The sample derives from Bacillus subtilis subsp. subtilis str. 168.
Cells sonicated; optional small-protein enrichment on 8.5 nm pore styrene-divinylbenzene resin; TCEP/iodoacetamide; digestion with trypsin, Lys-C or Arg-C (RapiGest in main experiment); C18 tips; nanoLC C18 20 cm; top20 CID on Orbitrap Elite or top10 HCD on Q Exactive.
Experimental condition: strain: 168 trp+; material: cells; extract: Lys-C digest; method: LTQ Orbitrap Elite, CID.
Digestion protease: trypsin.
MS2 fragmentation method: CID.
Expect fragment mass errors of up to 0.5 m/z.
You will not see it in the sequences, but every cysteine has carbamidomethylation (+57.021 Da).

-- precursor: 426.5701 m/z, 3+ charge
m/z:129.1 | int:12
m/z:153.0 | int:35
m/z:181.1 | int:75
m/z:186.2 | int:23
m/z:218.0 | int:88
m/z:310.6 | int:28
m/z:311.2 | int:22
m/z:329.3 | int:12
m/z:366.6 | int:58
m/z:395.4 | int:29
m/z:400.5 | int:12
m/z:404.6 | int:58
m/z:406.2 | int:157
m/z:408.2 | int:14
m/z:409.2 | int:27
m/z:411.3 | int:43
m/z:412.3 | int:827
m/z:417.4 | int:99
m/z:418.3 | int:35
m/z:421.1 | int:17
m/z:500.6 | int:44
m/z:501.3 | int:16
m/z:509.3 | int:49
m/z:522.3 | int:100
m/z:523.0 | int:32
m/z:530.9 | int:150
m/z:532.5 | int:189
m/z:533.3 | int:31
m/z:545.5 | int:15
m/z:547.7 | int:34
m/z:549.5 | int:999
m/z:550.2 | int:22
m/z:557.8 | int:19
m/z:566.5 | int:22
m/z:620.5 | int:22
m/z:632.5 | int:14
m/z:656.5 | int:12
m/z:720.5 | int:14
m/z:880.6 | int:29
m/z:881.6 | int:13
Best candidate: (carb)-HPGIVERVEAK
Confidence in the match: 85%
Modified residues: carbamylation on the N-terminus | Calculated monoisotopic mass: 1276.6888 Da | Backbone bonds with an ion: 3 of 10 | Source protein: DNA-directed RNA polymerase subunit beta (rpoB, P37870) | Observed mass: 1276.688 Da
Peak assignments:
- y2 +AK, 218.0
- y10++, 549.5
- b1 +(carb)-H, 181.1
- b9++, 530.9
- b10++ +A, 566.5
- a1, 153.0
- b9-NH3++ or b9-H2O++, 522.3